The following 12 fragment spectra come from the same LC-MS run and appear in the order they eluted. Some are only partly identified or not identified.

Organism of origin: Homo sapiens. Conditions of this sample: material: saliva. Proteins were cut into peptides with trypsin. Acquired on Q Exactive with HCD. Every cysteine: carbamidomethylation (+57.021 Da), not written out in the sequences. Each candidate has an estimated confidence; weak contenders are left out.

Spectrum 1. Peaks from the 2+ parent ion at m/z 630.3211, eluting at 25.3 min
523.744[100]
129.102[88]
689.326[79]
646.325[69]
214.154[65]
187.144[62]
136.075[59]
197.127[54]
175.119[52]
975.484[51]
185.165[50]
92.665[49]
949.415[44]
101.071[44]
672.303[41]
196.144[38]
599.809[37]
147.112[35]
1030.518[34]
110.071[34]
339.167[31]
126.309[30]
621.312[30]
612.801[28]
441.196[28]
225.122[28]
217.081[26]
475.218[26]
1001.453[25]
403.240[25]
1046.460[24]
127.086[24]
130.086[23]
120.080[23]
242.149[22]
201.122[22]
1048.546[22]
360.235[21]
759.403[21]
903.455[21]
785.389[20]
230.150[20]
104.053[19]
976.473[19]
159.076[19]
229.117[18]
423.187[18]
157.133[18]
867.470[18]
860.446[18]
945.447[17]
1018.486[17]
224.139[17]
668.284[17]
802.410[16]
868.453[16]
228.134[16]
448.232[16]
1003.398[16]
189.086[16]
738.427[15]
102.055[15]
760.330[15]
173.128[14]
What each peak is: 175.119 [y1 +R], 403.240 [y3 +K[Carbamyl]G], 689.326 [y6 +GND], 802.410 [y7 +L], 903.455 [y8 +T], 1018.486 [y9 +D], 242.149 [b2 +QL], 672.303 [y6-NH3], 785.389 [y7-NH3], 1001.453 [y9-NH3], 224.139 [b2-H2O], 225.122 [b2-NH3], 339.167 [b3-H2O], 441.196 [b4-NH3], 101.071 [a1], 214.154 [a2], 621.312 [parent-H2O++]
Hits:
* QLDTLGNDK[Carbamyl]GR (prob. 85%)
Mods: carbamylation on K9; Bonds covered: 6 of 10; Organism: Homo sapiens; Precursor neutral mass: 1258.628 Da; Order taken from the database: Q1-L2, G6-D8, K9-G10

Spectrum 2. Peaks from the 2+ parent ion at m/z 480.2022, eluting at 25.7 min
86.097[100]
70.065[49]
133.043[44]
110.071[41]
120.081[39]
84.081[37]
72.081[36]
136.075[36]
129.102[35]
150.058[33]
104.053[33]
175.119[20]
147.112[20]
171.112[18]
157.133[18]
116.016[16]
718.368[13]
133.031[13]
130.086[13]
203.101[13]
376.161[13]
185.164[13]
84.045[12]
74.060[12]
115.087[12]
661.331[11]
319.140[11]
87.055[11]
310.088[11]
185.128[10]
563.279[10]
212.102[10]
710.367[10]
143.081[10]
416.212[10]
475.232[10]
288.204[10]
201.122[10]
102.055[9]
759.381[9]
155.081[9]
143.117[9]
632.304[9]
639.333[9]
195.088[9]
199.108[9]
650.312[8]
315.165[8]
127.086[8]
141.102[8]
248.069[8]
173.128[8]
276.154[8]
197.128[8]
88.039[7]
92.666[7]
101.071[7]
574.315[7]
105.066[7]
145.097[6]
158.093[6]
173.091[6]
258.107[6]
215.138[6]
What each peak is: 150.058 [y1 +M], 310.088 [y2 +C], 315.165 [b3 +KGE], 416.212 [b4 +T], 563.279 [b5 +F], 650.312 [b6 +S], 632.304 [b6-H2O], 74.060 [immonium T], 84.045 [immonium E-H2O], 84.081 [immonium K-NH3], 102.055 [immonium E], 104.053 [immonium M], 120.081 [immonium F], 133.043 [immonium C(cam)]
Hits:
* KGETFSCM (prob. 75%)
Precursor neutral mass: 958.390 Da

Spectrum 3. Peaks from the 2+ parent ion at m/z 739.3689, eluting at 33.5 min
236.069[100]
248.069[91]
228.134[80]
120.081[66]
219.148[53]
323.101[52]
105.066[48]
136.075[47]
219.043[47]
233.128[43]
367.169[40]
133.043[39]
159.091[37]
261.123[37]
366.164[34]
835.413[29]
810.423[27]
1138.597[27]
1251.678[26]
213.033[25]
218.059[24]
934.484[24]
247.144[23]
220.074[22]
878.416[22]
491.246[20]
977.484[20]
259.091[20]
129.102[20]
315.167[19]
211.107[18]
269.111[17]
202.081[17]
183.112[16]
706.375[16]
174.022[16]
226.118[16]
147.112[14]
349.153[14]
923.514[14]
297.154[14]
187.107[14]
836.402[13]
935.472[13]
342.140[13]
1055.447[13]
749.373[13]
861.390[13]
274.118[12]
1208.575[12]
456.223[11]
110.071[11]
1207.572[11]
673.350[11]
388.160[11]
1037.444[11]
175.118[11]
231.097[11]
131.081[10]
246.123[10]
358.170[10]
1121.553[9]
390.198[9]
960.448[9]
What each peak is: 147.112 [y1 +K], 390.198 [y3 +NE], 491.246 [y4 +T], 749.373 [y6 +SK[Carbamyl]], 878.416 [y7 +E], 977.484 [y8 +V], 228.134 [b2 +IN], 315.167 [b3 +S], 129.102 [y1-H2O], 861.390 [y7-NH3], 960.448 [y8-NH3], 211.107 [b2-NH3], 297.154 [b3-H2O], 159.091 [immonium W]
Hits:
* INSWVESK[Carbamyl]TNEK (prob. 40%)
Precursor neutral mass: 1476.723 Da

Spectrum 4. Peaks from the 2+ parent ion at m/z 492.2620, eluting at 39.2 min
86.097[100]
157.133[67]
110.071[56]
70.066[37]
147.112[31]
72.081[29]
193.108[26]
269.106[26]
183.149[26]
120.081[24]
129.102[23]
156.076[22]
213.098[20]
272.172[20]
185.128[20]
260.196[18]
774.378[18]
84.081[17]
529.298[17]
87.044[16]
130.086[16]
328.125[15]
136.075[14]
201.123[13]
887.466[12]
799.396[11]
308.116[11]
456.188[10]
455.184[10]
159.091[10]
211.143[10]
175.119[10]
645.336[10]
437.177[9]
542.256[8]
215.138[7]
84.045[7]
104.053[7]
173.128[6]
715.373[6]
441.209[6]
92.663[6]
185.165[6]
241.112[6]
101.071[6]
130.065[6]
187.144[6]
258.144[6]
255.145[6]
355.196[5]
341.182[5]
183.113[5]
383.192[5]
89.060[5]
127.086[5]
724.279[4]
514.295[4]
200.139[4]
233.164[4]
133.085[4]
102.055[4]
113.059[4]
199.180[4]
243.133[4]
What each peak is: 156.076 [y1 +H], 213.098 [y2 +G], 328.125 [y3 +D], 441.209 [y4 +I], 542.256 [y5 +T], 799.396 [y8 +SGL], 185.128 [b2 +AI], 157.133 [a2], 258.144 [int. ISG], 86.097 [immonium L/I], 110.071 [immonium H]
Hits:
* AISGLTIDGH (prob. 90%)
Mods: none; Bonds covered: 6 of 9; Organism: Homo sapiens; Precursor neutral mass: 982.509 Da; Termini: one end was not made by the enzyme; Order taken from the database: A1-I2, S3-L5

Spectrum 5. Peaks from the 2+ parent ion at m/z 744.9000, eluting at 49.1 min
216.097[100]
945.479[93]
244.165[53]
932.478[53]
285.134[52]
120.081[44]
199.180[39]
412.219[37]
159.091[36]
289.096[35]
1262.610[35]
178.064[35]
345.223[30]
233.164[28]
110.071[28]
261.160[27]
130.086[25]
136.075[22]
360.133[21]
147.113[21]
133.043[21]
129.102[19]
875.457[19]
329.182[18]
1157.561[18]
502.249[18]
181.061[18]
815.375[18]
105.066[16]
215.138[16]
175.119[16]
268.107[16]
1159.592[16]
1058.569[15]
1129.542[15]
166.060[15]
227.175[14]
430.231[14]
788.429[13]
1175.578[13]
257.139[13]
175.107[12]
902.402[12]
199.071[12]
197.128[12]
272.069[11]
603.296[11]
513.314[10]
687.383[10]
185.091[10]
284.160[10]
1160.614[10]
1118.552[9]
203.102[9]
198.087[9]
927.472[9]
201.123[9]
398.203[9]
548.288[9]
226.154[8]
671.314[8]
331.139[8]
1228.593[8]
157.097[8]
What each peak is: 175.119 [y1 +R], 513.314 [y4 +PQL], 687.383 [y6 +SS], 788.429 [y7 +T], 875.457 [y8 +S], 932.478 [y9 +G], 1118.552 [y10 +W], 1175.578 [y11 +G], 1262.610 [y12 +S], 227.175 [b2 +LI], 1157.561 [y11-H2O], 199.180 [a2], 331.139 [int. SGW], 159.091 [immonium W]
Hits:
* LISGWGSTSSPQLR (prob. 90%)
Mods: none; Bonds covered: 9 of 13; Organism: Homo sapiens; Precursor neutral mass: 1487.785 Da; Termini: one end was not made by the enzyme; Order taken from the database: P11-L13

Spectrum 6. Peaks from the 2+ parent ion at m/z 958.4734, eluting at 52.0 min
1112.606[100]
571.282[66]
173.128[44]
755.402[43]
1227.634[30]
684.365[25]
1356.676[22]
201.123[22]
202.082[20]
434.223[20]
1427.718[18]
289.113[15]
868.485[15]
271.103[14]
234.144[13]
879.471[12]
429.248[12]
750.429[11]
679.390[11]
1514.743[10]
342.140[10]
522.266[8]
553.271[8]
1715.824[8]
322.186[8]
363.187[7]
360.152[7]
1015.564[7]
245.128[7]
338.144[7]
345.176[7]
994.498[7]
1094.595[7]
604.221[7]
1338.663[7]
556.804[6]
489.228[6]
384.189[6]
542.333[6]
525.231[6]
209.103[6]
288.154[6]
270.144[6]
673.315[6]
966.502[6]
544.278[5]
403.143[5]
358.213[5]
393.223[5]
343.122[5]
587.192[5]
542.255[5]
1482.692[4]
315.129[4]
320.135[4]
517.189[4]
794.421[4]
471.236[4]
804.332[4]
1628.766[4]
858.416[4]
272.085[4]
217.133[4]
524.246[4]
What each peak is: 234.144 [y2 +SK], 363.187 [y3 +E], 434.223 [y4 +A], 571.282 [y5 +H], 684.365 [y6 +I], 755.402 [y7 +A], 868.485 [y8 +I], 1112.606 [y10 +PF], 556.804 [y10++], 1227.634 [y11 +D], 1356.676 [y12 +E], 1427.718 [y13 +A], 1514.743 [y14 +S], 1715.824 [y16 +SN], 858.416 [y16++], 201.123 [b2 +SI], 288.154 [b3 +S], 489.228 [b5 +NS], 804.332 [b8 +AED], 345.176 [y3-H2O], 553.271 [y5-H2O], 1094.595 [y10-H2O], 1338.663 [y12-H2O], 270.144 [b3-H2O], 384.189 [b4-H2O], 542.255 [b6-H2O], 173.128 [a2], 202.082 [int. SN], 209.103 [int. HA], 217.133 [int. PF-CO], 245.128 [int. PF], 271.103 [int. SNS-H2O], 289.113 [int. SNS], 320.135 [int. HAE-H2O], 322.186 [int. AIH], 338.144 [int. HAE], 358.213 [int. PFI], 360.152 [int. DPF], 393.223 [int. AIHA], 403.143 [int. SAED], 429.248 [int. PFIA], 542.333 [int. PFIAI], 679.390 [int. PFIAIH]
Hits:
* SISNSAEDPFIAIHAESK (prob. 99%)
Mods: none; Bonds covered: 14 of 17; Precursor neutral mass: 1914.932 Da; Termini: one end was not made by the enzyme; Order taken from the database: S1-I2, P9-F10, S17-K18

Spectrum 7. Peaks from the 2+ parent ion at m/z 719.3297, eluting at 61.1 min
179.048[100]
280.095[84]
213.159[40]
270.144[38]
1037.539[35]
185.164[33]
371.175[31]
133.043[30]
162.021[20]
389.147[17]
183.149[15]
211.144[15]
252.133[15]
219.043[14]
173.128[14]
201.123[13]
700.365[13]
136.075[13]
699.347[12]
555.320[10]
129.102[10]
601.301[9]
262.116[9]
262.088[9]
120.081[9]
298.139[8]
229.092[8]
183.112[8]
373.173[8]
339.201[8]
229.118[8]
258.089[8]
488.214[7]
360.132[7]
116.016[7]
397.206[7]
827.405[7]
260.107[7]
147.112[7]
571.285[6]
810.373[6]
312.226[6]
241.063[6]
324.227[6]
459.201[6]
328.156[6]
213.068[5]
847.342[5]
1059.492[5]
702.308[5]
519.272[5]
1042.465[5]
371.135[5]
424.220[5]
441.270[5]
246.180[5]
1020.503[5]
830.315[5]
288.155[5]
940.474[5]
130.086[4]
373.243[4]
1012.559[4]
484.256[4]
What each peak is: 179.048 [y1 +C], 280.095 [y2 +T], 213.159 [b2 +LV], 312.226 [b3 +V], 441.270 [b4 +E], 601.301 [b5 +C], 700.365 [b6 +V], 1059.492 [b9 +MNN], 262.088 [y2-H2O], 1042.465 [b9-NH3], 185.164 [a2], 360.132 [int. MNN], 371.135 [int. VEC-H2O], 389.147 [int. VEC], 459.201 [int. VMNN], 488.214 [int. VVEC], 133.043 [immonium C(cam)]
Hits:
* LVVECVMNNVTC (prob. 99%)
Mods: only the fixed ones; Bonds covered: 8 of 11; Organism: Homo sapiens; Precursor neutral mass: 1436.645 Da; Termini: one end was not made by the enzyme; Order taken from the database: L1-V2, M7-N9

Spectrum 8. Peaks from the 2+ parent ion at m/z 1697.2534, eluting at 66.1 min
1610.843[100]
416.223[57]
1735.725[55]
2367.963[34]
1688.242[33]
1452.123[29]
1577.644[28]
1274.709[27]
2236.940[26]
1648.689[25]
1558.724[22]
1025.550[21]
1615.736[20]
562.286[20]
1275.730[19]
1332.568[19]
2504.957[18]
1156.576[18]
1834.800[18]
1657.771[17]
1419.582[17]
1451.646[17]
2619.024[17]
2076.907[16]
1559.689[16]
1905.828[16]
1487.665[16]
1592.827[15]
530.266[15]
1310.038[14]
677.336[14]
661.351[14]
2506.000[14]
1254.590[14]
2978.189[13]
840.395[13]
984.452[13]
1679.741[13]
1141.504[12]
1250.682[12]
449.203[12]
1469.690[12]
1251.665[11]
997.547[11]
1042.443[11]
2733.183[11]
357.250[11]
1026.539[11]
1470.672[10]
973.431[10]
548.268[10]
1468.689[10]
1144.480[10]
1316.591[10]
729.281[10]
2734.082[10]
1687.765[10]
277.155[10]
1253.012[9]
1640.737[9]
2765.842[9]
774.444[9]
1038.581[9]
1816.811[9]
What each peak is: 416.223 [y4], 530.266 [y5 +N], 677.336 [y6 +F], 840.395 [y7 +Y], 984.452 [y9 +GS], 1144.480 [y10 +C], 1332.568 [y12 +ST], 1419.582 [y13 +S], 1577.644 [y15 +GT], 1648.689 [y16 +A], 1735.725 [y17 +S], 1834.800 [y18 +V], 1905.828 [y19 +A], 2076.907 [y21 +GN], 2236.940 [y22 +C], 2367.963 [y23 +M], 1253.012 [y24++ +H], 1310.038 [y25++ +N], 1451.646 [y28++ +AVI], 277.155 [b2 +IY], 562.286 [b5 +VDA], 661.351 [b6 +V], 774.444 [b7 +I], 1025.550 [b9 +NH], 1156.576 [b10 +M], 1316.591 [b11 +C], 1487.665 [b13 +GN], 1558.724 [b14 +A], 1657.771 [b15 +V], 1816.811 [y18-H2O], 1470.672 [b13-NH3], 1640.737 [b15-NH3], 997.547 [a9], 1687.765 [parent-H2O++], 1688.242 [parent-NH3++], 449.203 [int. YVDA]
Hits:
* IYVDAVINHMCGNAVSAGTSSTCGSYFNPGSR as its M+1 isotope (prob. 90%)
Mods: only the fixed ones; Bonds covered: 22 of 31; Precursor neutral mass: 3392.492 Da (M+1 peak); Order taken from the database: I1-Y2, V3-D4, G12-N13, G18-T19, S21-T22, G24-S25, P29-R32

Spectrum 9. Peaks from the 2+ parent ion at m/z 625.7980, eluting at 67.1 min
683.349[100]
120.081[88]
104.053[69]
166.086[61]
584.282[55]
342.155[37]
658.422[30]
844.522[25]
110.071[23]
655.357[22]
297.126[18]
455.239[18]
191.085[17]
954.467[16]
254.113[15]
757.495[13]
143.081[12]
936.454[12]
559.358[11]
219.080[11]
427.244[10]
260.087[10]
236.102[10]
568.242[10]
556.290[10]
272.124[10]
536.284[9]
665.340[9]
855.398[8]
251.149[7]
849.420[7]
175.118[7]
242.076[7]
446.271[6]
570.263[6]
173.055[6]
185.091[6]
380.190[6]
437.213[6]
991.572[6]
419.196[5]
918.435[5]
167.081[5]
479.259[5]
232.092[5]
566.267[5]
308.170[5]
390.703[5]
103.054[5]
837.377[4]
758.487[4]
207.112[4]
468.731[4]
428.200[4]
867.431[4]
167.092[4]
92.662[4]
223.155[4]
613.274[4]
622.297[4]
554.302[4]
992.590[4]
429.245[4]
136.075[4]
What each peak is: 166.086 [y1 +F], 297.126 [y2 +M], 568.242 [y5 +PSS], 342.155 [b3 +FGH], 455.239 [b4 +L], 584.282 [b5 +E], 683.349 [b6 +V], 390.703 [b7++ +P], 867.431 [b8 +S], 954.467 [b9 +S], 566.267 [b5-H2O], 665.340 [b6-H2O], 849.420 [b8-H2O], 936.454 [b9-H2O], 468.731 [b9-H2O++], 427.244 [a4], 556.290 [a5], 655.357 [a6], 167.081 [int. PS-H2O], 185.091 [int. PS], 191.085 [int. SM-CO], 219.080 [int. SM], 223.155 [int. HL-CO], 251.149 [int. HL], 254.113 [int. PSS-H2O], 272.124 [int. PSS], 308.170 [int. GHL], 380.190 [int. HLE], 437.213 [int. GHLE], 479.259 [int. HLEV], 104.053 [immonium M], 110.071 [immonium H], 120.081 [immonium F]
Hits:
* FGHLEVPSSMF (prob. 99%)
Mods: none; Bonds covered: 8 of 10; Organism: Homo sapiens; Precursor neutral mass: 1249.581 Da; Termini: one end was not made by the enzyme; Order taken from the database: F1-H3

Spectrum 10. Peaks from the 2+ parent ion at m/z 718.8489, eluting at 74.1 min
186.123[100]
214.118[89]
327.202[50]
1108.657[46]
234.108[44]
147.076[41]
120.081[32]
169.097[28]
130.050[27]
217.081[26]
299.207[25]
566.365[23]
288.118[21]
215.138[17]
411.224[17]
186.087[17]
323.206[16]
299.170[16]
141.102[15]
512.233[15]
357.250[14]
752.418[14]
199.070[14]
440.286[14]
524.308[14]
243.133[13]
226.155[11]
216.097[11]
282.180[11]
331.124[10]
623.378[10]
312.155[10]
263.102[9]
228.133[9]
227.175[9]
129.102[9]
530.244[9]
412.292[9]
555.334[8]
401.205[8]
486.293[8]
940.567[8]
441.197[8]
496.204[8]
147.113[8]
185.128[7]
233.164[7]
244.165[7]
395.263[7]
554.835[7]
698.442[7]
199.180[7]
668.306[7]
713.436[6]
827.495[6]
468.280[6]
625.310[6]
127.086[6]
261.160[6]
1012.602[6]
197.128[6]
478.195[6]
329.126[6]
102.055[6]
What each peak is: 147.076 [y1 +Q], 234.108 [y2 +S], 496.204 [y4 +FD], 243.133 [b2 +EL], 530.244 [b5 +SEA], 130.050 [y1-NH3], 216.097 [y2-H2O], 217.081 [y2-NH3], 331.124 [y3-H2O], 478.195 [y4-H2O], 312.155 [b3-H2O], 441.197 [b4-H2O], 512.233 [b5-H2O], 102.055 [a1], 215.138 [a2], 288.118 [int. SEA], 299.170 [int. LGQ], 401.205 [int. LSEA], 120.081 [immonium F]
Hits:
* ELSEALGQIFDSQ (prob. 90%)
Mods: none; Bonds covered: 5 of 12; Organism: Homo sapiens; Precursor neutral mass: 1435.683 Da; Termini: one end was not made by the enzyme; Order taken from the database: E1-L2, S3-A5, L6-I9, F10-D11

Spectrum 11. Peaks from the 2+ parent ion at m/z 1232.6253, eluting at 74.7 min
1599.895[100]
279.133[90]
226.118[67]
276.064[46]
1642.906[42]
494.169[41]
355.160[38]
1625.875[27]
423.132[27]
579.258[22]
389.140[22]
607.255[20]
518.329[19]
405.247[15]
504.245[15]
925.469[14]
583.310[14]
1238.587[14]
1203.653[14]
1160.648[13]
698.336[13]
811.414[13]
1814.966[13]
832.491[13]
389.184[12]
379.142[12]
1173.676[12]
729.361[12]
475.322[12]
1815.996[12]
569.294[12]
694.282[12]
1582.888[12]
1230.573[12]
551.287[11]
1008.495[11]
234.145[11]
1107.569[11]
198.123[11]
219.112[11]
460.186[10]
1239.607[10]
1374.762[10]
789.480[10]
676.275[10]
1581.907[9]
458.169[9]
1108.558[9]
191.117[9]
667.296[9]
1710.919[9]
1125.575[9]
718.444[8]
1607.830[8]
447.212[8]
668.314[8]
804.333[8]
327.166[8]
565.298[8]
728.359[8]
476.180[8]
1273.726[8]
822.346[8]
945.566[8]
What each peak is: 234.145 [y2 +SK], 405.247 [y3 +K[Carbamyl]], 518.329 [y4 +L], 718.444 [y6 +TV], 832.491 [y7 +N], 945.566 [y8 +L], 1203.653 [y10 +EE], 1642.906 [y14], 219.112 [b2 +AF], 379.142 [b3 +C], 494.169 [b4 +D], 607.255 [b5 +L], 694.282 [b6 +S], 822.346 [b7 +Q], 1625.875 [y14-NH3], 676.275 [b6-H2O], 804.333 [b7-H2O], 191.117 [a2], 579.258 [a5], 327.166 [int. PQT], 423.132 [int. FCD], 476.180 [int. CDLS], 569.294 [int. PQTLE], 698.336 [int. PQTLEE]
Hits:
* AFCDLSQPQTLEELNTVLK[Carbamyl]SK (prob. 90%)
Mods: carbamylation on K19; Bonds covered: 13 of 20; Organism: Homo sapiens; Precursor neutral mass: 2463.236 Da; Order taken from the database: A1-F2, P8-L11, T16-V17, S20-K21

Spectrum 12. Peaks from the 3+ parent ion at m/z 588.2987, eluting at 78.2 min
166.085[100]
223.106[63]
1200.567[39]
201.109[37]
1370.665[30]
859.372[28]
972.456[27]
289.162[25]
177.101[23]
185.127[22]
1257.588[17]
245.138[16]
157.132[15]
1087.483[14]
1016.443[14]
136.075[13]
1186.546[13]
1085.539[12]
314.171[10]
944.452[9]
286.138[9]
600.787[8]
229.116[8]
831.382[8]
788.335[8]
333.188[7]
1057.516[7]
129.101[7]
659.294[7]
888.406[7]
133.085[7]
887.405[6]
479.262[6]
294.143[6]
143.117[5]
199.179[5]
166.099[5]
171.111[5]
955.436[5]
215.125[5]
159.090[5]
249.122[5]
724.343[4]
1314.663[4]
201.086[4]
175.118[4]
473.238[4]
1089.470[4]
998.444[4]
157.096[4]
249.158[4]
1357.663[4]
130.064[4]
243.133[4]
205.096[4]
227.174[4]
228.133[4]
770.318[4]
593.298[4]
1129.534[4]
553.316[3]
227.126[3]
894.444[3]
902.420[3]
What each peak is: 166.085 [y1 +F], 223.106 [y2 +G], 294.143 [y3 +A], 185.127 [b2 +IA], 314.171 [b3 +E], 859.372 [b7], 972.456 [b8 +L], 1085.539 [b9 +I], 1200.567 [b10 +D], 600.787 [b10++], 1370.665 [b12 +IG], 205.096 [y2-H2O], 955.436 [b8-NH3], 157.132 [a2], 831.382 [a7], 129.101 [int. GV-CO], 143.117 [int. IG-CO], 157.096 [int. GV], 171.111 [int. IG], 199.179 [int. LI-CO], 201.086 [int. AE], 227.174 [int. LI], 228.133 [int. GVA], 229.116 [int. ID], 286.138 [int. DIG], 479.262 [int. HLID], 136.075 [immonium Y]
Hits:
* IAEYMNHLIDIGVAGF (prob. 99%)
Mods: none; Bonds covered: 10 of 15; Precursor neutral mass: 1761.874 Da; Termini: one end was not made by the enzyme; Order taken from the database: I1-A2, Y4-H7, I11-G12